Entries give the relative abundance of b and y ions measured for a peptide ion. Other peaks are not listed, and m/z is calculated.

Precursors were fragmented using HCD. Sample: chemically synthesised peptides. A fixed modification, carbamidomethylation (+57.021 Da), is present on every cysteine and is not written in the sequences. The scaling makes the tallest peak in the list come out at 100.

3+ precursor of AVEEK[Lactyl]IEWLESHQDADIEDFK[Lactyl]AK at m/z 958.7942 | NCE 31
	[147.113:19] y1+
	[171.113:97] b2+
	[300.155:57] b3+
	[315.161:17] b5++
	[418.266:98] y3+
	[429.198:34] b4+
	[565.334:81] y4+
	[650.327:7] b10++
	[680.361:51] y5+
	[742.398:5] b6+
	[762.372:3] b12++
	[788.368:24] y13++
	[809.404:59] y6+
	[852.889:48] y14++
	[909.431:100] y15++
	[922.488:8] y7+
	[1002.471:58] y16++
	[1066.992:25] y17++
	[1108.552:32] y9+
	[1123.534:75] y18++
	[1170.604:11] b9+
	[1223.579:44] y10+
	[1223.592:44] y19++
	[1288.114:16] y20++
	[1299.647:12] b10+
	[1352.635:25] y21++

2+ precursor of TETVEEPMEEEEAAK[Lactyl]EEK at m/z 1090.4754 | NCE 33
	[147.113:7] y1+
	[231.098:60] b2+
	[276.155:6] y2+
	[332.145:47] b3+
	[405.198:12] y3+
	[431.214:10] b4+
	[560.256:9] b5+
	[605.314:26] y4+
	[676.351:32] y5+
	[746.330:7] y12++
	[747.388:31] y6+
	[876.431:15] y7+
	[1005.474:23] y8+
	[1134.516:18] y9+
	[1263.559:17] y10+
	[1394.599:10] y11+
	[1491.652:100] y12+
	[1620.695:9] y13+
	[1749.737:16] y14+

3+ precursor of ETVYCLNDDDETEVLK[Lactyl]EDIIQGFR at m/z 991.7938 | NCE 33
	[175.119:33] y1+
	[231.098:12] b2+
	[322.187:9] y2+
	[330.166:27] b3+
	[379.209:58] y3+
	[493.229:8] b4+
	[507.267:45] y4+
	[589.314:8] y9++
	[620.352:48] y5+
	[645.856:4] y10++
	[733.436:43] y6+
	[848.462:72] y7+
	[977.505:100] y8+
	[1177.621:88] y9+
	[1290.705:56] y10+
	[1389.774:16] y11+
	[1518.816:7] y12+

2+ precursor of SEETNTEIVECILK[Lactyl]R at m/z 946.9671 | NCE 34
	[175.119:95] y1+
	[217.082:100] b2+
	[346.124:41] b3+
	[375.235:46] y2+
	[447.172:23] b4+
	[488.319:46] y3+